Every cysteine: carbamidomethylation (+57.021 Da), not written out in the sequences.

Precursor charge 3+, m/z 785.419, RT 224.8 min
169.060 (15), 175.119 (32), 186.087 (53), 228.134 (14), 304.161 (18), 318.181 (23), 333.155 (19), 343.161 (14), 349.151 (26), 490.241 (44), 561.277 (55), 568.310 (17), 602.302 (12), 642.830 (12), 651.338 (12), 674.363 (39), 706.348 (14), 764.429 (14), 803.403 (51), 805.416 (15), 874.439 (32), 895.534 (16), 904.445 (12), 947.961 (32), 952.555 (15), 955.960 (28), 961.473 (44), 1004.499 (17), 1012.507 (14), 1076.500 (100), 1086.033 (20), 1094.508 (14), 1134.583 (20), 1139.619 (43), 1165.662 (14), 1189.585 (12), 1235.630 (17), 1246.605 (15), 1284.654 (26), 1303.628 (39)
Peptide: ASAGPALTLIGVGGIDSAEIAWER, almost certain
Mods: none; Molecular formula: C104H168N28O34; Backbone bonds with an ion: 13 of 23; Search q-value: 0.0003
Labelled peaks: {"y1": 175.119, "y2": 304.161, "y3": 490.241, "y4": 561.277, "y5": 674.363, "y6": 803.403, "y7": 874.439, "y8": 961.473, "y9": 1076.500, "y10": 1189.585, "y11": 1246.605, "y12": 1303.628, "b7": 568.310, "b14": 1165.662, "b9-H2O": 764.429, "int. GGI": 228.134, "int. GGID": 343.161}

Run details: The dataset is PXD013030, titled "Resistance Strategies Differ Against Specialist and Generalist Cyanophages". Sample details: organism: Synechococcus; treatment: cyanophage infection. Proteins were proteolysed with trypsin. Mass spectrometer Q Exactive, fragmentation HCD.